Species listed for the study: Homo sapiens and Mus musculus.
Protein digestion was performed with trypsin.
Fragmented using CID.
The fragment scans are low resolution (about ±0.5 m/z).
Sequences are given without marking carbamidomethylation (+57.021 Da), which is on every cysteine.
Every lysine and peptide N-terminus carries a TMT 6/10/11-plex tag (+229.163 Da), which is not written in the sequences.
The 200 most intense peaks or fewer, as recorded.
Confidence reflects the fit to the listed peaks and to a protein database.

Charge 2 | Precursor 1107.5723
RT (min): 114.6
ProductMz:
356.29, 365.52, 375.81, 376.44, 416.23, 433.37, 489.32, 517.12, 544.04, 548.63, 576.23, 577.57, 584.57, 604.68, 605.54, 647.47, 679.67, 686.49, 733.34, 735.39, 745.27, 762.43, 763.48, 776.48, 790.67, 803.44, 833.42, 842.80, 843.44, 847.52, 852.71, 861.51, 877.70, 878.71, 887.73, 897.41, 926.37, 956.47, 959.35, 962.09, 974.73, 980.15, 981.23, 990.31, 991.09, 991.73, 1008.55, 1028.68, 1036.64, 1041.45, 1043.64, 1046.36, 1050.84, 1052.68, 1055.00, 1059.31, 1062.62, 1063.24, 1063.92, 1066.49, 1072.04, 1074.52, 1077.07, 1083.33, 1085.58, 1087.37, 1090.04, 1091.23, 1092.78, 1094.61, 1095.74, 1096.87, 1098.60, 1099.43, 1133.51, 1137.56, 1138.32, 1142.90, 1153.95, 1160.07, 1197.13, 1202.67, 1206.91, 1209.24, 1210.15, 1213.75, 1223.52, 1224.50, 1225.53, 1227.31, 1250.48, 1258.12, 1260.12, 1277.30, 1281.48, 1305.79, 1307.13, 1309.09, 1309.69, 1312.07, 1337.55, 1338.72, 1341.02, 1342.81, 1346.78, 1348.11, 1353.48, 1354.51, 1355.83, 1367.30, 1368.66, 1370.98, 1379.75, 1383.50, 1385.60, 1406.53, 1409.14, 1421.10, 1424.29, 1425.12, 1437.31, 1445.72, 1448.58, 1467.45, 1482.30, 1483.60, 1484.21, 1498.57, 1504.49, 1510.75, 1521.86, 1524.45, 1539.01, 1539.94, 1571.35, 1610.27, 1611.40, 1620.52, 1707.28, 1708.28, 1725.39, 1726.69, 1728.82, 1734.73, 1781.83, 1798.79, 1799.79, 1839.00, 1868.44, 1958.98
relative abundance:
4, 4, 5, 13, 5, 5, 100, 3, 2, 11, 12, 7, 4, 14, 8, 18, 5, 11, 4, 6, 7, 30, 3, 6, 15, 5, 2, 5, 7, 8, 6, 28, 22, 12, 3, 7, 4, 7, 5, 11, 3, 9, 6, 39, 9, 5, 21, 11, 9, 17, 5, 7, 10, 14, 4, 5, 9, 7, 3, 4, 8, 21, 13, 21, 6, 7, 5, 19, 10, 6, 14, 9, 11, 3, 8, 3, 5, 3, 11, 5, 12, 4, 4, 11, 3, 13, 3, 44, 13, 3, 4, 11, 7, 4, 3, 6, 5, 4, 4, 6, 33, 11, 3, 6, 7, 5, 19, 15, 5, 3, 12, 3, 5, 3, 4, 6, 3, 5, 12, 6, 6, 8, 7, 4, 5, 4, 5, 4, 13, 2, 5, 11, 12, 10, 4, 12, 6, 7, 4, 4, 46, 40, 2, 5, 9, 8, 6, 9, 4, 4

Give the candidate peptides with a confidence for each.
GECVSVESFISGEDIK
Confidence: 0.99
Could also be: -

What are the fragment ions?
416.23 = b2, 489.32 = y2, 576.23 = b3, 733.34 = y4, 762.43 = b5, 763.48 = b5 M+1, 833.42 = a6, 843.44 = b6-H2O, 861.51 = b6, 990.31 = b7 or y7, 1098.60 = p-H2O^2, 1137.56 = y8, 1224.50 = y9 or b9, 1337.55 = b10, 1338.72 = b10 M+1, 1353.48 = y10, 1354.51 = y10 M+1, 1406.53 = b11-H2O, 1725.39 = b14, 1781.83 = y14-NH3, 1798.79 = y14, 1799.79 = y14 M+1, 1839.00 = b15

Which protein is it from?
Signal-induced proliferation-associated 1-like protein 1 (Sipa1l1, Q8C0T5, Mus musculus), residues 921 to 936.

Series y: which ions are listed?
y2, y4, y8, y10 and y14.

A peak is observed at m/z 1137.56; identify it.
The peak at m/z 1137.56 comes from y8, that is, the last 8 residues (FISGEDIK), charge 1+.